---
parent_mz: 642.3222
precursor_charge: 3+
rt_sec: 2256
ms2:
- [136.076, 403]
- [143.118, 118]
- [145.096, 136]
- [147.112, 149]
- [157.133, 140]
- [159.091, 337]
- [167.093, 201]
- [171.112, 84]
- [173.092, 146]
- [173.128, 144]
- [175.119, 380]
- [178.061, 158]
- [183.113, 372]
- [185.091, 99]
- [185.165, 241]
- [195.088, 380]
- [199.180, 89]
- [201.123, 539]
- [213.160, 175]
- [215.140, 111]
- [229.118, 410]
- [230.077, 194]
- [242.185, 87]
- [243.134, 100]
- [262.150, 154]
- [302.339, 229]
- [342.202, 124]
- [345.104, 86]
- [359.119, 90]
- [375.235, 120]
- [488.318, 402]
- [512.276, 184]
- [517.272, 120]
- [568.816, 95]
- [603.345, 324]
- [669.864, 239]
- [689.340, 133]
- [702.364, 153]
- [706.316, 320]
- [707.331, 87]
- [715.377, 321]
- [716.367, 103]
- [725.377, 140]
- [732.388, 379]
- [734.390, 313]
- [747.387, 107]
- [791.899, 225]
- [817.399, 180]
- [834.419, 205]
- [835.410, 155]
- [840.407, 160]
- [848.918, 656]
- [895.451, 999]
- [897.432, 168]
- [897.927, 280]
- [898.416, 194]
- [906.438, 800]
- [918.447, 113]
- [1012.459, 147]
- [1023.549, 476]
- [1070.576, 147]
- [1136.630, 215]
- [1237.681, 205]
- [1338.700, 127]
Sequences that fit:
1) LDNDETTLKYEDLISR, near certain
Modified residues: none | Molecular formula: C82H133N21O32 | Matched intensity: 60% | Backbone bonds with an ion: 15 of 15 | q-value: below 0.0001
Matched peaks:
y7 895.451
y15++ 906.438
y14++ 848.918
a2 201.123
y8 1023.549
b2 229.118
immonium Y 136.076
y4 488.318
y1 175.119
y6 732.388
y5 603.345
y12++ 734.390
y15-NH3++ 897.927
y11++ 669.864
y13++ 791.899
y9 1136.630
y10 1237.681
int. DN 230.077
y8++ 512.276
y15-H2O++ 897.432
y14-NH3++ 840.407
y2 262.150
y12-H2O++ 725.377
int. DLI 342.202
y3 375.235
int. TL 215.140
y9++ 568.816
int. NDE 359.119
int. LK 242.185
int. DND 345.104

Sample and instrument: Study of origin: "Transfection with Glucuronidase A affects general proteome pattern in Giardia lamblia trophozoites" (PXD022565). Source species: Giardia duodenalis assemblage B. The digesting enzyme was trypsin. Fragmentation: HCD; instrument: Q Exactive HF.